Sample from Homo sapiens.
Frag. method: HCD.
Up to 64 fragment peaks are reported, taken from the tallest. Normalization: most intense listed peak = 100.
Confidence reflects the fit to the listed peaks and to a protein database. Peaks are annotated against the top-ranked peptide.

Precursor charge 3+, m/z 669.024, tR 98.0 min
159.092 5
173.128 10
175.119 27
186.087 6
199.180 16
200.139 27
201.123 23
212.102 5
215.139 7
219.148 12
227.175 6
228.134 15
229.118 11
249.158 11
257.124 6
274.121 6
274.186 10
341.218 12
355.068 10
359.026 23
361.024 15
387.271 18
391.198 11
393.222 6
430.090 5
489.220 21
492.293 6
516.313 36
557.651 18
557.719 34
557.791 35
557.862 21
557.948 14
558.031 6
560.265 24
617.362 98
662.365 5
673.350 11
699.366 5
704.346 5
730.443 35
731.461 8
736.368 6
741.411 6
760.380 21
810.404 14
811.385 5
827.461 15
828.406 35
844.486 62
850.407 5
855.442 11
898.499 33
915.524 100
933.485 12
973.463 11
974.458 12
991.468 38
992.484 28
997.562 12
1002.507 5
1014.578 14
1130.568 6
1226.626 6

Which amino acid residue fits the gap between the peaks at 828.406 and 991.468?
The interval measures 163.062 and matches tyrosine (Y), residue mass 163.063.

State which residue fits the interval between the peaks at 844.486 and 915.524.
Subtraction gives 71.038, which matches the residue mass of alanine (A) (71.037).

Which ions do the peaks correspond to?
175.119 (y1), 274.186 (y2), 387.271 (y3), 516.313 (y4), 617.362 (y5), 730.443 (y6), 844.486 (y7), 915.524 (y8), 227.175 (b2), 699.366 (b6), 828.406 (b7), 991.468 (b8), 827.461 (y7-NH3), 898.499 (y8-NH3), 997.562 (y9-NH3), 810.404 (b7-H2O), 811.385 (b7-NH3), 973.463 (b8-H2O), 199.180 (a2), 186.087 (internal-AN), 200.139 (internal-NL-CO), 215.139 (internal-LT), 228.134 (internal-NL), 257.124 (internal-QQ), 974.458 (b8-H2O 13C)

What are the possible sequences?
LLQQTDEYVANLTELVR
Estimated confidence: very high, 99%

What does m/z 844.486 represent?
Identity of m/z 844.486: y7 - the last 7 residues (NLTELVR), charge 1+.

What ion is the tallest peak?
m/z 915.524 is due to y8, that is, the last 8 residues (ANLTELVR), charge 1+.

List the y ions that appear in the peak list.
y1, y2, y3, y4, y5, y6, y7 and y8.